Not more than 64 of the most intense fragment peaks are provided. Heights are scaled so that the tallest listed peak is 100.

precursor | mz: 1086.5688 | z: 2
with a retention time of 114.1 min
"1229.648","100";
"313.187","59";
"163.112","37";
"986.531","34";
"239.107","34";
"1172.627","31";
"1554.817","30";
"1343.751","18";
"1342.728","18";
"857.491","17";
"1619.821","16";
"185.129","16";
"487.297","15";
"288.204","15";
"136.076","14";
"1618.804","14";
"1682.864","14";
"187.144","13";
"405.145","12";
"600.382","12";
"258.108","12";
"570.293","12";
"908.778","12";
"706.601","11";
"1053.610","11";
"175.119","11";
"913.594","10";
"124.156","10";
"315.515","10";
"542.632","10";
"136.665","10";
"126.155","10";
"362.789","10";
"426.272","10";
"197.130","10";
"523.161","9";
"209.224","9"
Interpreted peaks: y1 at 175.119, b2 at 185.129, int. QE at 258.108, y2 at 288.204, b3 at 313.187, int. QEM[Oxidation] at 405.145, b4 at 426.272, y4 at 487.297, y5 at 600.382, y7 at 857.491, y8 at 986.531, y10 at 1172.627, y11 at 1229.648, y12 at 1342.728, y14-CH4SO at 1554.817, y14 at 1618.804, y14 13C at 1619.821, y15-CH4SO at 1682.864
Peptide call: LAQIQEM[Oxidation]IGSVEEQLAQLR (0.99)
Mods: oxidation on M7; Molecular formula: C92H158N26O32S; Monoisotopic mass: 2171.1256 Da; Precursor error: -1.2 ppm; Intensity explained: 62%; Protein match: Keratin, type I cytoskeletal 14 (KRT14, P02533); Residues: 370-388; Species: Homo sapiens; Termini: one end was not made by the enzyme; Residues whose order the peaks leave open: L1-A2, E6-M7, S10-V11, E13-Q14, A16-Q17

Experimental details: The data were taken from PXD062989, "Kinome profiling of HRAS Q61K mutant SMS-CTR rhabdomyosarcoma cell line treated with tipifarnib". Species sampled: Homo sapiens. The sample: strain: SMS-CTR; material: rhabdomyosarcoma cell line; genotype: HRAS Q61K mutant; extract: multiplexed kinase inhibitor bead enrichment. enzyme=trypsin. The measurements used Q Exactive HF as the mass spectrometer and HCD for fragmentation.